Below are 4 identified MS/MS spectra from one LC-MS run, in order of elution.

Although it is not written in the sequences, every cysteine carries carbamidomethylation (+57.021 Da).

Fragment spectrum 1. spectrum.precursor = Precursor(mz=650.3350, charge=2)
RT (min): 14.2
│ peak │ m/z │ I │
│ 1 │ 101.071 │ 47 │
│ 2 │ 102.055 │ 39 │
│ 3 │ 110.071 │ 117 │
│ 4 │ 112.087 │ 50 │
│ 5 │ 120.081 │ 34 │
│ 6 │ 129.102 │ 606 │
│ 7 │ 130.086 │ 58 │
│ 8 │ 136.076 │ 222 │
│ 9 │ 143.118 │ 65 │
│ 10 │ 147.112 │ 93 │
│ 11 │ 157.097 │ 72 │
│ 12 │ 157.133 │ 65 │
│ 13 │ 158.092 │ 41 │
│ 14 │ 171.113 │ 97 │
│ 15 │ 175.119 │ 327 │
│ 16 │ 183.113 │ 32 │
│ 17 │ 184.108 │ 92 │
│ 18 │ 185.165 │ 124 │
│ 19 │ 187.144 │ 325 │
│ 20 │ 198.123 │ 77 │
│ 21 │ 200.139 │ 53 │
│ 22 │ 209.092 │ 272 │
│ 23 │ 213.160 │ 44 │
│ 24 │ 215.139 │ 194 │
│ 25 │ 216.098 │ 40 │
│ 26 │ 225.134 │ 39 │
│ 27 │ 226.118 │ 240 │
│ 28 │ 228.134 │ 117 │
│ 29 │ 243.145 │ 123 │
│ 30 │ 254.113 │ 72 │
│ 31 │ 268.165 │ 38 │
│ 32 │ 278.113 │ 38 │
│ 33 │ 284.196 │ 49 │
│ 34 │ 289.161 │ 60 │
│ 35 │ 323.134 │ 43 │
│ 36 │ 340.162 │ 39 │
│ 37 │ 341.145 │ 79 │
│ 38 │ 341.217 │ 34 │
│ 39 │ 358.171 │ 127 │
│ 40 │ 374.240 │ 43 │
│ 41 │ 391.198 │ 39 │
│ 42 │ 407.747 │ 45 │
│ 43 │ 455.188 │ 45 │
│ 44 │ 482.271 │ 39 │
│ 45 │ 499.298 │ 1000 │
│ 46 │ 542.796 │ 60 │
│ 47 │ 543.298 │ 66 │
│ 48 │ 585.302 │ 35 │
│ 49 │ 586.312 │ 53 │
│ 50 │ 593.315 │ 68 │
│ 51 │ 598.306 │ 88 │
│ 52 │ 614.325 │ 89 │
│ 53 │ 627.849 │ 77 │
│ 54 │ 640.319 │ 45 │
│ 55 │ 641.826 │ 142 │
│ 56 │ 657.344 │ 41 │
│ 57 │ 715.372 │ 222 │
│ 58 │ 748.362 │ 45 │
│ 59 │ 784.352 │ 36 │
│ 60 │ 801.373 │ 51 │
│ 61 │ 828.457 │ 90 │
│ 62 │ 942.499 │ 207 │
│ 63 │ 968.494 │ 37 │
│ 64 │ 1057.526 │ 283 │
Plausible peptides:
- NKDNLTDPLGGR | 99%
What each peak is: 175.119 -> y1 +R | 289.161 -> y3 +GG | 499.298 -> y5 +PL | 614.325 -> y6 +D | 715.372 -> y7 +T | 828.457 -> y8 +L | 942.499 -> y9 +N | 1057.526 -> y10 +D | 593.315 -> y11++ +K | 243.145 -> b2 +NK | 358.171 -> b3 +D | 585.302 -> b5 +NL | 801.373 -> b7 +TD | 158.092 -> y1-NH3 | 482.271 -> y5-NH3 | 225.134 -> b2-H2O | 226.118 -> b2-NH3 | 340.162 -> b3-H2O | 341.145 -> b3-NH3 | 455.188 -> b4-NH3 | 784.352 -> b7-NH3 | 641.826 -> p-NH3++ | 143.118 -> int(LG-CO) | 171.113 -> int(LG) | 187.144 -> int(LT-CO) | 200.139 -> int(NL-CO) | 215.139 -> int(LT) | 228.134 -> int(NL) | 268.165 -> int(PLG) | 112.087 -> imm(R-NH3)

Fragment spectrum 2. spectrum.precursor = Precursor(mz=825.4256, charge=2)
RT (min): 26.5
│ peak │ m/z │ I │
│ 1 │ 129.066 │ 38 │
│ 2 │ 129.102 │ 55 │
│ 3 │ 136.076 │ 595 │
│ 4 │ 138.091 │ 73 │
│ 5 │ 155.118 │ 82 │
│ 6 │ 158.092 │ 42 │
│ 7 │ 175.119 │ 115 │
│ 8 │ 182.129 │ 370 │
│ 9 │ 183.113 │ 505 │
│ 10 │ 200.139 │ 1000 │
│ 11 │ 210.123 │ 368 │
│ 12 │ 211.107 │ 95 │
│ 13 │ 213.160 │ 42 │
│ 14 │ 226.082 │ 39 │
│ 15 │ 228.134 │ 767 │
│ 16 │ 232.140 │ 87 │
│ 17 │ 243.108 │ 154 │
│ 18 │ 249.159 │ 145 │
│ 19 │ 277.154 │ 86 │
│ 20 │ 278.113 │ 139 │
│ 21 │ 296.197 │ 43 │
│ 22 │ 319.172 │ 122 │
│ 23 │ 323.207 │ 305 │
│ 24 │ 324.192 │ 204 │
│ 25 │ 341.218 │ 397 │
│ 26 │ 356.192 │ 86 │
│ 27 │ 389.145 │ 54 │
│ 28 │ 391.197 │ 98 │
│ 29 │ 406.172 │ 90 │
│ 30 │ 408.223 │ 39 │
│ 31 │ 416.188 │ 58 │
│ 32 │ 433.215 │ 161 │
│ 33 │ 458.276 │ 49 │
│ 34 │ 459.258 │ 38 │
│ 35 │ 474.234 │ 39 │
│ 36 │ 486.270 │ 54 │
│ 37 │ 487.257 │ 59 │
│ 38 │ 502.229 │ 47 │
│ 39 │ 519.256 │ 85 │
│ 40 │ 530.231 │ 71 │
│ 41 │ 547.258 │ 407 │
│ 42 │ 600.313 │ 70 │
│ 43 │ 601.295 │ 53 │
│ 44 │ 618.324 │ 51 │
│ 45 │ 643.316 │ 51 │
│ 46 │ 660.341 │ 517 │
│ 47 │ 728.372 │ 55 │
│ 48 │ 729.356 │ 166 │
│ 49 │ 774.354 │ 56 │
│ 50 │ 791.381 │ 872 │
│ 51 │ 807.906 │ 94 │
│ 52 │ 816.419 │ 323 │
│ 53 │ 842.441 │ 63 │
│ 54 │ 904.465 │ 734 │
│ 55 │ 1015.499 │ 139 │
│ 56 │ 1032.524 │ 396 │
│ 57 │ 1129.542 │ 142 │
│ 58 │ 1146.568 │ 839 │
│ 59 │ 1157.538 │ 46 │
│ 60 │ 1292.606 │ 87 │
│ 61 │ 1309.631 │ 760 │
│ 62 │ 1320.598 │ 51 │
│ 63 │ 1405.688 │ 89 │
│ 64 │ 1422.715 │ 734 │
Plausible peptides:
- QVLYNQLMLNNSGR | 99%
What each peak is: 175.119 -> y1 +R | 232.140 -> y2 +G | 319.172 -> y3 +S | 433.215 -> y4 +N | 547.258 -> y5 +N | 660.341 -> y6 +L | 791.381 -> y7 +M | 904.465 -> y8 +L | 1032.524 -> y9 +Q | 1146.568 -> y10 +N | 1309.631 -> y11 +Y | 1422.715 -> y12 +L | 228.134 -> b2 +QV | 341.218 -> b3 +L | 618.324 -> b5 +YN | 158.092 -> y1-NH3 | 416.188 -> y4-NH3 | 530.231 -> y5-NH3 | 643.316 -> y6-NH3 | 774.354 -> y7-NH3 | 1015.499 -> y9-NH3 | 1129.542 -> y10-NH3 | 1292.606 -> y11-NH3 | 1405.688 -> y12-NH3 | 210.123 -> b2-H2O | 211.107 -> b2-NH3 | 323.207 -> b3-H2O | 324.192 -> b3-NH3 | 486.270 -> b4-H2O | 487.257 -> b4-NH3 | 600.313 -> b5-H2O | 601.295 -> b5-NH3 | 728.372 -> b6-H2O | 729.356 -> b6-NH3 | 842.441 -> b7-NH3 | 200.139 -> a2 | 816.419 -> p-H2O++ | 213.160 -> int(VL) | 243.108 -> int(NQ) | 249.159 -> int(LY-CO) | 277.154 -> int(LY) | 278.113 -> int(YN) | 356.192 -> int(NQL) | 391.197 -> int(LYN) | 406.172 -> int(YNQ) | 519.256 -> int(LYNQ) | 136.076 -> imm(Y)

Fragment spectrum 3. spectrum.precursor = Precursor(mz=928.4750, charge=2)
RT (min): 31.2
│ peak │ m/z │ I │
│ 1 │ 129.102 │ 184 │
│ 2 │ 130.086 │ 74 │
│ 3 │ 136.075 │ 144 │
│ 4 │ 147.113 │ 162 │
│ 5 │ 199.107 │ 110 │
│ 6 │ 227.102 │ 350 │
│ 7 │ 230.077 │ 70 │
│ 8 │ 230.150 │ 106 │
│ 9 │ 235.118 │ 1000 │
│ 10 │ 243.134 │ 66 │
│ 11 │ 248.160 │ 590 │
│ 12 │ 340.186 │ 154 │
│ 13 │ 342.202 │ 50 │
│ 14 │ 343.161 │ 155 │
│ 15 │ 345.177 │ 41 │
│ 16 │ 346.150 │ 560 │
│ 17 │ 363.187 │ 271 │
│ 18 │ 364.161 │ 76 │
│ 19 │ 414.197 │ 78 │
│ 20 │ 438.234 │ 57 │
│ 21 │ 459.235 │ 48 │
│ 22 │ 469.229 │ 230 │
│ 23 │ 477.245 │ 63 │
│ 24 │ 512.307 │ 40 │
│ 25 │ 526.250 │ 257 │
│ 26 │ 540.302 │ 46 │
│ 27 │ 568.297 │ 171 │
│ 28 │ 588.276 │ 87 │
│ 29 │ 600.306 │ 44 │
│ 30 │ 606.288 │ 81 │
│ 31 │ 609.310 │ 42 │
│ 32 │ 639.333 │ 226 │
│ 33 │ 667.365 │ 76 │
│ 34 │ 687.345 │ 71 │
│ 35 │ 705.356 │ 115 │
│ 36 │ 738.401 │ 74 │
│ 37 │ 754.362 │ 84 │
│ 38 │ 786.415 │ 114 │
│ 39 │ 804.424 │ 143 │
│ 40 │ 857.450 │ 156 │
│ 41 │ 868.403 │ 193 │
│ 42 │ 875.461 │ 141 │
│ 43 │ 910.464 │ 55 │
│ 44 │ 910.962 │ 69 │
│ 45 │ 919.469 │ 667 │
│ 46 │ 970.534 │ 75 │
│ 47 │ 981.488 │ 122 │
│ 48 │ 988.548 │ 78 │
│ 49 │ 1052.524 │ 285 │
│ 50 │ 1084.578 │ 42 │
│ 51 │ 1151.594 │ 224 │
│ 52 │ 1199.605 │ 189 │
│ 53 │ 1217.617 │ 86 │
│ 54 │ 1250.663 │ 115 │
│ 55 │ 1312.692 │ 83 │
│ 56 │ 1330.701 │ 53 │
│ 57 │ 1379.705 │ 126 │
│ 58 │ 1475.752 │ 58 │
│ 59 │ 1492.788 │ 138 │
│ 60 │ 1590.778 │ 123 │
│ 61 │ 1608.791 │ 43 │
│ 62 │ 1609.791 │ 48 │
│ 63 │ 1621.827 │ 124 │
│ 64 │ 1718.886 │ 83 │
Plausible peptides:
- HPEIDIVAINDLYDTK | 99%
What each peak is: 147.113 -> y1 +K | 248.160 -> y2 +T | 363.187 -> y3 +D | 526.250 -> y4 +Y | 639.333 -> y5 +L | 754.362 -> y6 +D | 868.403 -> y7 +N | 981.488 -> y8 +I | 1052.524 -> y9 +A | 1151.594 -> y10 +V | 1379.705 -> y12 +DI | 1492.788 -> y13 +I | 1621.827 -> y14 +E | 1718.886 -> y15 +P | 235.118 -> b2 +HP | 364.161 -> b3 +E | 477.245 -> b4 +I | 705.356 -> b6 +DI | 804.424 -> b7 +V | 875.461 -> b8 +A | 438.234 -> b8++ | 988.548 -> b9 +I | 1217.617 -> b11 +ND | 609.310 -> b11++ | 1330.701 -> b12 +L | 1608.791 -> b14 +YD | 129.102 -> y1-H2O | 130.086 -> y1-NH3 | 230.150 -> y2-H2O | 345.177 -> y3-H2O | 346.150 -> b3-H2O | 459.235 -> b4-H2O | 687.345 -> b6-H2O | 786.415 -> b7-H2O | 857.450 -> b8-H2O | 970.534 -> b9-H2O | 1084.578 -> b10-H2O | 1199.605 -> b11-H2O | 600.306 -> b11-H2O++ | 1312.692 -> b12-H2O | 1475.752 -> b13-H2O | 1590.778 -> b14-H2O | 919.469 -> p-H2O++ | 199.107 -> int(PE-CO) | 227.102 -> int(PE) | 230.077 -> int(ND) | 243.134 -> int(EI) | 340.186 -> int(PEI) | 342.202 -> int(IDI) | 343.161 -> int(IND) | 414.197 -> int(AIND) | 568.297 -> int(PEIDI) | 667.365 -> int(PEIDIV) | 136.075 -> imm(Y) | 1609.791 -> b14 isotope

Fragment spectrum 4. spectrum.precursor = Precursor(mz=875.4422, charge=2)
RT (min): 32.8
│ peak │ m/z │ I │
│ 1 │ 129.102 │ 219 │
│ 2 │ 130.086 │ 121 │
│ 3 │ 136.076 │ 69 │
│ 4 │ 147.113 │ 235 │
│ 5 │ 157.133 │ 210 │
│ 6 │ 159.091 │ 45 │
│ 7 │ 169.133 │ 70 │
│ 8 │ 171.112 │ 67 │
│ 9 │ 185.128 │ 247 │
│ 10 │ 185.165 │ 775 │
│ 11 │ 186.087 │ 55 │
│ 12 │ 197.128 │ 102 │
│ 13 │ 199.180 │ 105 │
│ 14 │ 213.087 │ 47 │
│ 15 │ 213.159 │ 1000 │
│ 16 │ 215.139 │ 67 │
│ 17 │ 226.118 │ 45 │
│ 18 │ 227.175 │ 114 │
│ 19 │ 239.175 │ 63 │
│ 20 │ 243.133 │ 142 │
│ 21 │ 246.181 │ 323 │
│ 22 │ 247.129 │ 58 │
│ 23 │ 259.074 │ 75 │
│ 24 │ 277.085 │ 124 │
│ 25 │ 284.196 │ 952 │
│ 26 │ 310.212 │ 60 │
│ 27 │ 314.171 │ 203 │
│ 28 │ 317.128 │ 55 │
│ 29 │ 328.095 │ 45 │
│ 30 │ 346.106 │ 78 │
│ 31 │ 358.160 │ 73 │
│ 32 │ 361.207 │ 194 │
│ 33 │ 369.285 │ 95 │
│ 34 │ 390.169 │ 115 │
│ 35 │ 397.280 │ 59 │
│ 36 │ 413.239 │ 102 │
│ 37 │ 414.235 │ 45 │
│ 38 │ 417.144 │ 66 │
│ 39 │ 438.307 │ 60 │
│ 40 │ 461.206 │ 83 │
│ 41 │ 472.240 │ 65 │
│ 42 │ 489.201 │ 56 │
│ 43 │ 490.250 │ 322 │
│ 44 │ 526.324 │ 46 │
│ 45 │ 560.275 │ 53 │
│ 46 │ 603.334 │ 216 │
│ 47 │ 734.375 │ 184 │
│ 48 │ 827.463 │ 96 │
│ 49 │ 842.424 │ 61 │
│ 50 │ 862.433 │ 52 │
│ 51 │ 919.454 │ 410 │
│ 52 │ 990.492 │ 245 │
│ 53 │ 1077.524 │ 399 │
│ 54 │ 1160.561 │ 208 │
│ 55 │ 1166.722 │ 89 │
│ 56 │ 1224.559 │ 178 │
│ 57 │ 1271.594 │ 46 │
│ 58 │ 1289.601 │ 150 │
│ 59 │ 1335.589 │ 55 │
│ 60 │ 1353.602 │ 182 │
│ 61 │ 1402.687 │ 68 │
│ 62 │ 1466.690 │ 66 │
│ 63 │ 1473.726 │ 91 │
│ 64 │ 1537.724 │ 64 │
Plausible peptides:
- IVALEM(+15.99)SAGQMIEDVK | 99%
What each peak is: 147.113 -> y1 +K | 246.181 -> y2 +V | 361.207 -> y3 +D | 490.250 -> y4 +E | 603.334 -> y5 +I | 734.375 -> y6 +M | 862.433 -> y7 +Q | 919.454 -> y8 +G | 990.492 -> y9 +A | 1077.524 -> y10 +S | 1224.559 -> y11 +M(+15.99) | 1353.602 -> y12 +E | 1466.690 -> y13 +L | 1537.724 -> y14 +A | 213.159 -> b2 +IV | 284.196 -> b3 +A | 397.280 -> b4 +L | 526.324 -> b5 +E | 129.102 -> y1-H2O | 130.086 -> y1-NH3 | 472.240 -> y4-H2O | 1160.561 -> y11-CH4SO | 1289.601 -> y12-CH4SO | 1335.589 -> y12-H2O | 1402.687 -> y13-CH4SO | 1473.726 -> y14-CH4SO | 185.165 -> a2 | 369.285 -> a4 | 157.133 -> int(AL-CO) | 171.112 -> int(VA) | 185.128 -> int(AL) | 186.087 -> int(GQ) | 215.139 -> int(LE-CO) | 243.133 -> int(LE) | 259.074 -> int(EM(+15.99)-H2O) | 277.085 -> int(EM(+15.99)) | 314.171 -> int(ALE) | 317.128 -> int(GQM) | 358.160 -> int(IED) | 390.169 -> int(LEM(+15.99)) | 413.239 -> int(VALE) | 461.206 -> int(ALEM(+15.99)) | 489.201 -> int(MIED)

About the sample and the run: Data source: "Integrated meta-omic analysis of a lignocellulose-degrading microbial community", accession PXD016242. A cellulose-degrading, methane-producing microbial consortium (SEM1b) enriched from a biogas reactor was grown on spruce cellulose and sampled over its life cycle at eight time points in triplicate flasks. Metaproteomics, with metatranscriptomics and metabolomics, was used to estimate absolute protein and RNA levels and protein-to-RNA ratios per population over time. Cells separated from substrate by centrifugation, bead-beating lysis, SDS-PAGE with each lane cut into 16 slices, in-gel trypsin digestion, C18 desalting; nanoLC-MS/MS on Q Exactive, 90 min gradient, data-dependent top-10, label-free quantification. Conditions of this sample: organism: SEM1b microbial consortium (Ruminiclostridium thermocellum, Coprothermobacter proteolyticus, Methanothermobacter thermautotrophicus and others); material: cells from culture; medium: spruce cellulose medium; time: 13 h. Protease: trypsin. MS2 spectra: HCD, acquired on Q Exactive.